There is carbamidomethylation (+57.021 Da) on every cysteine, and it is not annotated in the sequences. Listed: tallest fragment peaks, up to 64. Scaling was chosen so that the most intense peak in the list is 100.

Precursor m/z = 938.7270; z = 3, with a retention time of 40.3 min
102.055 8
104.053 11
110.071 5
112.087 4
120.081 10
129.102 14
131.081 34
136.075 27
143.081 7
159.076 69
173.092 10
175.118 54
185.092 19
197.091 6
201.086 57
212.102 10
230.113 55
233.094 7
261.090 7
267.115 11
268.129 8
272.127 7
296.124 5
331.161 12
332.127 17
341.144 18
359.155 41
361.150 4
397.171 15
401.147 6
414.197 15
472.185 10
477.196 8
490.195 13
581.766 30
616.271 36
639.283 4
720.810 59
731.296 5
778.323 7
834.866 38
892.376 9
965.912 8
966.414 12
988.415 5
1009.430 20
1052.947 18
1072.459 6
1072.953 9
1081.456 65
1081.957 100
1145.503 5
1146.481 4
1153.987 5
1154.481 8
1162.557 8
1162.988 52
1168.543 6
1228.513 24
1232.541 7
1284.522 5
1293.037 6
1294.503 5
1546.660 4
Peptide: SAAEMYGSSFDLDYDFQRDYYDR
Match confidence: 0.99
Mods: none
Formula: C124H168N30O44S
Error: +1.4 ppm
Explained intensity: 86%
Cleavages seen: 17 of 22
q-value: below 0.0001
Species: Homo sapiens
Observed mass: 2813.159 Da
Residues whose order the peaks leave open: S1-A2, F16-R18, Y20-D22
Assignments: y1 175.118; y4 616.271; y5 731.296; y8^2 581.766; y9^2 639.283; y10^2 720.810; y11^2 778.323; y12^2 834.866; y13^2 892.376; y14^2 965.912; y15^2 1009.430; y16^2 1052.947; y17^2 1081.456; y18^2 1162.988; y19^2 1228.513; y20^2 1293.037; b2 159.076; b3 230.113; b4 359.155; b5 490.195; y8-17 1145.503; y17-18^2 1072.459; y18-18^2 1153.987; y18-17^2 1154.481; y20-17^2 1284.522; b3-18 212.102; b4-18 341.144; b5-18 472.185; a2 131.081; a4 331.161; int(AA) 143.081; int(AE-28) 173.092; int(AE) 201.086; int(EM-28) 233.094; int(EM) 261.090; int(AEM) 332.127; Imm-E 102.055; Imm-M 104.053; Imm-R-17 112.087; Imm-F 120.081; Imm-Y 136.075; y14^2 M+1 966.414; y17-18^2 M+1 1072.953; y17^2 M+1 1081.957

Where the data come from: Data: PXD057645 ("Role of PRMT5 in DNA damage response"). Organism of origin: Homo sapiens. The study examines PRMT5, a symmetric arginine dimethyltransferase, and its interacting nuclear and mitochondrial proteins in human cells, and evaluates arginine methylation of these partners. Proteins were digested with trypsin. Spectra were acquired by HCD fragmentation; the instrument was Orbitrap Exploris 240.